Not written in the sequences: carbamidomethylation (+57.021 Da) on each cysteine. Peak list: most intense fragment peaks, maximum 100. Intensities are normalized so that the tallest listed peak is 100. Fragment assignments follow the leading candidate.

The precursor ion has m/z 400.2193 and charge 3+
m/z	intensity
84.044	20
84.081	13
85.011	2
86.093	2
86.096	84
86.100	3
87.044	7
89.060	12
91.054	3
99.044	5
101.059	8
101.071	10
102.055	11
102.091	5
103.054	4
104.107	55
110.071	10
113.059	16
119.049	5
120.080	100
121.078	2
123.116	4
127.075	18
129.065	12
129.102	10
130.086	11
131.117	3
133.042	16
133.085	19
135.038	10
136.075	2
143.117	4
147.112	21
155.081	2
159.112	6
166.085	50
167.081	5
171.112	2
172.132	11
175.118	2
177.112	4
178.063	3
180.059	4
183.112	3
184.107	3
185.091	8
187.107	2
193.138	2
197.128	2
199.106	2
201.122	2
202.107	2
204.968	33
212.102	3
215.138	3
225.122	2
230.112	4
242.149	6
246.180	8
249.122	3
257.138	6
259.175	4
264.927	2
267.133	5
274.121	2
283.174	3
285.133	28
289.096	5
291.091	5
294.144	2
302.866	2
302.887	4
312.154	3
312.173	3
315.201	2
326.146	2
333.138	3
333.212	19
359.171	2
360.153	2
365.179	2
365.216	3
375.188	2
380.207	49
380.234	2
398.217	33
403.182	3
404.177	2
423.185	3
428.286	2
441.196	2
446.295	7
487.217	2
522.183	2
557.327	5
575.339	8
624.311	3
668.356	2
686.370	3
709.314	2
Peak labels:
m/z 84.04: E-H2O immonium
m/z 84.08: K-NH3 immonium
m/z 86.10: L/I immonium
m/z 102.06: E immonium
m/z 110.07: H immonium
m/z 120.08: F immonium
m/z 129.10: y1-H2O
m/z 130.09: y1-NH3
m/z 147.11: y1
m/z 159.11: int SV-CO
m/z 183.11: int IS-H2O
m/z 187.11: int SV
m/z 201.12: int IS
m/z 215.14: y4-NH3 2+
m/z 246.18: y2
m/z 257.14: a2
m/z 285.13: b2
m/z 315.20: y3-H2O
m/z 333.21: y3
m/z 380.21: b3-H2O
m/z 398.22: b3
m/z 428.29: y4-H2O
m/z 446.30: y4
m/z 557.33: y5-H2O
m/z 575.34: y5
m/z 624.31: b5
m/z 686.37: y6-H2O
Call: HFLPEEISVK 99%
Mods: none; Elemental formula: C56H87N13O16; Monoisotopic mass: 1197.6394 Da; Bonds covered: 7 of 9; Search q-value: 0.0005; From protein: Heat shock protein beta-6 (Hspb6, Q5EBG6); Precursor neutral mass: 1197.636 Da; Residues the ladder does not order: H1-F2, P4-E5

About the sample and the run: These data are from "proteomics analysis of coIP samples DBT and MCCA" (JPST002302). The sample was taken from Mus musculus. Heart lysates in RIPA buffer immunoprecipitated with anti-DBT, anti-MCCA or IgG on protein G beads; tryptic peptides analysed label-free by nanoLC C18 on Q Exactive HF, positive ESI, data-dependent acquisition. Experimental condition: treatment: anti-DBT antibody pull-down. Proteins were digested with trypsin. MS2 fragmentation method: HCD.